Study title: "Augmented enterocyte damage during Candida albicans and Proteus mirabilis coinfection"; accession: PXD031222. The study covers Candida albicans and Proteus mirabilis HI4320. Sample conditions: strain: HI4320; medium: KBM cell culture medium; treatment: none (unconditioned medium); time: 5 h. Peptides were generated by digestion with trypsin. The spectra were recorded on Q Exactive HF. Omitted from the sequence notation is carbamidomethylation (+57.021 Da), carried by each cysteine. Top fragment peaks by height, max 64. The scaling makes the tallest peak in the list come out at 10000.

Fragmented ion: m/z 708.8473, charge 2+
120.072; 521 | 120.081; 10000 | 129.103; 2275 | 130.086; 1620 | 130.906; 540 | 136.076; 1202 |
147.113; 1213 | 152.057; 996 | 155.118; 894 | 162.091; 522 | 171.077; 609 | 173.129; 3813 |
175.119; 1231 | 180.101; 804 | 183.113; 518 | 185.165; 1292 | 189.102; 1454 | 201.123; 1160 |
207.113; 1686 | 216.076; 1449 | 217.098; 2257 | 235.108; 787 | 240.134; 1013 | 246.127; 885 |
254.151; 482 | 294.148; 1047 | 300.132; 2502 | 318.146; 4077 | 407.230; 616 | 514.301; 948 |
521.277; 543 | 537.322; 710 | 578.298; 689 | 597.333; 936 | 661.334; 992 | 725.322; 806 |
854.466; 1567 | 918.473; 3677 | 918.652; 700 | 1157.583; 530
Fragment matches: 147.11 -> y1, 294.15 -> y2, 407.23 -> y3, 521.28 -> y4, 578.30 -> y5, 725.32 -> y6, 235.11 -> b2, 129.10 -> y1-H2O, 130.09 -> y1-NH3, 514.30 -> y5-CH4SO, 661.33 -> y6-CH4SO, 918.47 -> y9-CH4SO, 217.10 -> b2-H2O, 318.15 -> b3-H2O, 207.11 -> a2, 173.13 -> int TV-CO, 183.11 -> int TV-H2O, 201.12 -> int TV, 120.08 -> F immonium
Possible peptides: {"FSTVGSLM[Oxidation]GNLM[Oxidation]K": "99%"}
PTMs: oxidation on M8 and oxidation on M12
Molecular formula: C60H101N15O20S2
Calculated mass: 1415.6789 Da
Mass error: +0.8 ppm
Matched intensity: 65%
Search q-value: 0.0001
Protein: NADH dehydrogenase (ndh, B4EVE9)
Protein positions: 372-384
Order not fixed by the main ion series: F1-S2, T3-L7